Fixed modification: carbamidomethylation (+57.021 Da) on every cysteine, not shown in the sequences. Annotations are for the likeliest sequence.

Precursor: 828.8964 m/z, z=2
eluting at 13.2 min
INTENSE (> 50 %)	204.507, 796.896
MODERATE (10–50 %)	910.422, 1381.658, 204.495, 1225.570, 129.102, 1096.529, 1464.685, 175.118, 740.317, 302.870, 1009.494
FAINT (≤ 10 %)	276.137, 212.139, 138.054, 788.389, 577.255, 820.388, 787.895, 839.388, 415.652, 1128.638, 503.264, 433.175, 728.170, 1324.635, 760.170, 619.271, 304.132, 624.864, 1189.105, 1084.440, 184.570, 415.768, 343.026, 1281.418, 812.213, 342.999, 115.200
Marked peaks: 175.118 -> y(1) +R | 577.255 -> y(5) | 740.317 -> y(6) +Y | 839.388 -> y(7) +V | 910.422 -> y(8) +A | 1009.494 -> y(9) +V | 1096.529 -> y(10) +S | 1225.570 -> y(11) +Q[+0.9840] | 1324.635 -> y(12) +V | 1381.658 -> y(13) +G | 276.137 -> b(2) +KM[+15.9949] | 1464.685 -> y(14)-CH4SO | 212.139 -> b(2)-CH4SO | 796.896 -> precursor-CH4SO++ | 820.388 -> precursor-NH3++ | 304.132 -> int(M[+15.9949]GV) | 433.175 -> int(M[+15.9949]GVQ[+0.9840])
Sequences that fit: {"KM[+15.9949]GVQ[+0.9840]SVAVYSEADR": "99%"}
Theoretical neutral mass: 1655.7825 Da | Mass error: -2.6 ppm | Protein match: Methylcrotonoyl-CoA carboxylase subunit alpha, mitochondrial (Mccc1, Q99MR8) | Protein positions: 66-80 | Species: Mus musculus | Stretches of unproven order: K1-M2, S11-D14

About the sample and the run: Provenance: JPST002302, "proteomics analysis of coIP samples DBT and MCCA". Species sampled: Mus musculus. Sample conditions: treatment: anti-MCCA antibody pull-down. Protein digestion was performed with trypsin. The spectra come from Q Exactive, and fragmentation was by HCD.